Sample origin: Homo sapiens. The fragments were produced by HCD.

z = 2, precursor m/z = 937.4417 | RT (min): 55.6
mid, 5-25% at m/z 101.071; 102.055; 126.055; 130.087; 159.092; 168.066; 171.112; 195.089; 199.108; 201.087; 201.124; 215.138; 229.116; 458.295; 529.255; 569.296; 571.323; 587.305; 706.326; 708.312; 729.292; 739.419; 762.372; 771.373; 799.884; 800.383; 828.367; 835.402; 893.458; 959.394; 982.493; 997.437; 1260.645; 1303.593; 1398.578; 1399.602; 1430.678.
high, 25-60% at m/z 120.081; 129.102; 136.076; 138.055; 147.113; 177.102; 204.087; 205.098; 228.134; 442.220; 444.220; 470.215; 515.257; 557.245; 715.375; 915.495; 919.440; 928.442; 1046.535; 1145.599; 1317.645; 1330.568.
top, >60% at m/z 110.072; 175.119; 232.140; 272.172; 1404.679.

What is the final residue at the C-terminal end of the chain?
Arginine, written R.

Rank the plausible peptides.
GFAGHSGDVMSLSLAPDGR
ID confidence: probable
Alternatives: none found

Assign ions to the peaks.
Imm-H at 110.07, Imm-F at 120.08, y1 at 175.12, a2 at 177.10, internal GH at 195.09, internal SL at 201.12, b2 at 205.10, y2 at 232.14, a5 at 442.22, y4 at 444.22, b5 at 470.22, y5 at 515.26, a6 at 529.26, b6 at 557.25, y7 at 715.38, b8 at 729.29, y15-H2O++ at 762.37, y15++ at 771.37, y16++ at 799.88, y16++ isotope at 800.38, b9 at 828.37, y17++ at 835.40, y9 at 915.50, parent-H2O++ at 928.44, y10 at 1046.54, y11 at 1145.60, y13 at 1317.65, y14 at 1404.68, b15 at 1430.68

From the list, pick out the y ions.
y1, y2, y4, y5, y7, y9, y10, y11, y13, y14, y15, y16 and y17.

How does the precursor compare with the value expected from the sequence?
The theoretical m/z is 937.4467, which gives an error of -5.3 ppm.